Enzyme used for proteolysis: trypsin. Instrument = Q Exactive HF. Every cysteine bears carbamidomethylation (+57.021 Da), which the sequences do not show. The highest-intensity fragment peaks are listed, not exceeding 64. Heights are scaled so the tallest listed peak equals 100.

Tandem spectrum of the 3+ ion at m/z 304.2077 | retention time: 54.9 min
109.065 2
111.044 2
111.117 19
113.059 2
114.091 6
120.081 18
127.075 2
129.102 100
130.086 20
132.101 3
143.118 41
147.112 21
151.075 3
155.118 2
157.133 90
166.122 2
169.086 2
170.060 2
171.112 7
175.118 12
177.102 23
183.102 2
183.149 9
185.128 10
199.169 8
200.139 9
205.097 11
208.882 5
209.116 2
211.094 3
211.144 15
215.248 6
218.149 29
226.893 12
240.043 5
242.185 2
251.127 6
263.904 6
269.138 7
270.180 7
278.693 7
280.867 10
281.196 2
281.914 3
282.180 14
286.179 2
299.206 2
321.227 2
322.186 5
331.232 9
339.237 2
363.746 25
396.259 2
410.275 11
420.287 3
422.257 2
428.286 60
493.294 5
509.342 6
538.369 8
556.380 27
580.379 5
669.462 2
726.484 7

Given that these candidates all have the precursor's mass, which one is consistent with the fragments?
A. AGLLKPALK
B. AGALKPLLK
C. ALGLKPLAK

Result: C, ALGLKPLAK. Compare the matched b and y ions: 9 for A, 2 for B and 13 for C.

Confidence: 99%
Labelled peaks: 147.112 y1 +K, 218.149 y2 +A, 331.232 y3 +L, 166.122 y3^2, 428.286 y4 +P, 556.380 y5 +K, 278.693 y5^2, 669.462 y6 +L, 726.484 y7 +G, 363.746 y7^2, 420.287 y8^2 +L, 185.128 b2 +AL, 580.379 b6, 129.102 y1-H2O, 130.086 y1-NH3, 200.139 y2-H2O, 410.275 y4-H2O, 270.180 y5-NH3^2, 282.180 b6-NH3^2, 157.133 a2, 143.118 int. LG-CO, 171.112 int. LG, 183.149 int. PL-CO, 211.144 int. PL, 242.185 int. LK, 299.206 int. GLK, 339.237 int. LKP, 396.259 int. GLKP